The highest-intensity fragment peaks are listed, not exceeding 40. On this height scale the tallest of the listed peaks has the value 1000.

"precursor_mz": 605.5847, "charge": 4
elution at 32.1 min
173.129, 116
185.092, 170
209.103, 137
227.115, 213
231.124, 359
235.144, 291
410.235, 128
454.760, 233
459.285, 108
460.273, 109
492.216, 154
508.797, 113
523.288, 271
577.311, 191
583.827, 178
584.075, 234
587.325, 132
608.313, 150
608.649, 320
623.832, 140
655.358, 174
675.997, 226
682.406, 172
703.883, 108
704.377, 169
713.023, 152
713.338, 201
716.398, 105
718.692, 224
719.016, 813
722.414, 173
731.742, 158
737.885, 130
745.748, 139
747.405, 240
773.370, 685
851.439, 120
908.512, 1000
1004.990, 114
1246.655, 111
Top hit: SPVKRTYLWDKHPIRPFAHA [90%]
Molecular formula: C114H171N33O26
Bonds covered: 7 of 19
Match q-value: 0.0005
Protein's organism: Hermetia illucens
Peaks accounted for: 908.512 [y8]; 523.288 [y9++]; 747.405 [b12-H2O++]; 584.075 [y19++++ iso1]; 454.760 [y8++]; 227.115 [y2]; 583.827 [y19++++]; 682.406 [internal-PIRPFA]; 185.092 [b2]; 731.742 [b18+++]; 623.832 [b10++]; 745.748 [y18+++]; 209.103 [y2-H2O]; 737.885 [y12++]; 1246.655 [b10]

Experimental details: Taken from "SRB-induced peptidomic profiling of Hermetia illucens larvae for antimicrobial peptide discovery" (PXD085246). The sample derives from Hermetia illucens. Sample details: material: whole larvae; time: fifth-instar larvae, 24 h after challenge; treatment: untreated control; extract: 8 M urea lysate, ultrafiltration filtrate (peptides). No protease was added before measurement. Acquisition details: instrument Q Exactive HF-X, fragmentation HCD.